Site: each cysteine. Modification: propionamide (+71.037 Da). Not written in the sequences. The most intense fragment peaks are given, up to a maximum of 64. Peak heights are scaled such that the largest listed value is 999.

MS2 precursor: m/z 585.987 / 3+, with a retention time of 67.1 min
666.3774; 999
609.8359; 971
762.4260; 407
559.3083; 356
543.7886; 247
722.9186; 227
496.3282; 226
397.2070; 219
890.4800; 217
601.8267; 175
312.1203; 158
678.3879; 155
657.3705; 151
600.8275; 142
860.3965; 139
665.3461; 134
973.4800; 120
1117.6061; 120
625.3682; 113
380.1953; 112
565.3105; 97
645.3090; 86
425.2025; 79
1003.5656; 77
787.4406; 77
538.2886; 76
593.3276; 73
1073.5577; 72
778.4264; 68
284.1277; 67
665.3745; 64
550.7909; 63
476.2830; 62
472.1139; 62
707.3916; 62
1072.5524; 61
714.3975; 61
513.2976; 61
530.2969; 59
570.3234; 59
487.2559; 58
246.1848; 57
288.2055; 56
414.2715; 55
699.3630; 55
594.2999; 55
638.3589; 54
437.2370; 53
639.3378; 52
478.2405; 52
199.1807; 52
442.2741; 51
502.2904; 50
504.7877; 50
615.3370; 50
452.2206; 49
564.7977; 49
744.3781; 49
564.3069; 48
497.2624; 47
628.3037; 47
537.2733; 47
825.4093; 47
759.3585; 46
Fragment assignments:
246.1848,y2+
496.3282,y4+
625.3682,y5+
762.4260,y6+
890.4800,y7+
1003.5656,y8+
502.2904,y8++
1117.6061,y9+
559.3083,y9++
609.8359,y10++
666.3774,y11++
722.9186,y12++
787.4406,y13++
312.1203,b3+
425.2025,b4+
538.2886,b5+
639.3378,b6+
437.2370,y7-NH3++
550.7909,y9-NH3++
600.8275,y10-H2O++
657.3705,y11-H2O++
714.3975,y12-NH3++
778.4264,y13-H2O++
284.1277,a3+
397.2070,a4+
380.1953,internal EHI
Best hit: (pyro)-EAELLTNLQHEHIVK (confidence 0.70)

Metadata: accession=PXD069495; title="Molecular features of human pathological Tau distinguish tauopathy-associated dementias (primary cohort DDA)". Species: Homo sapiens. Experimental condition: material: cerebral cortex; clinical group: chronic traumatic encephalopathy; extract: sarkosyl-insoluble fraction. The enzyme used for digestion was trypsin. MS instrument: timsTOF Pro.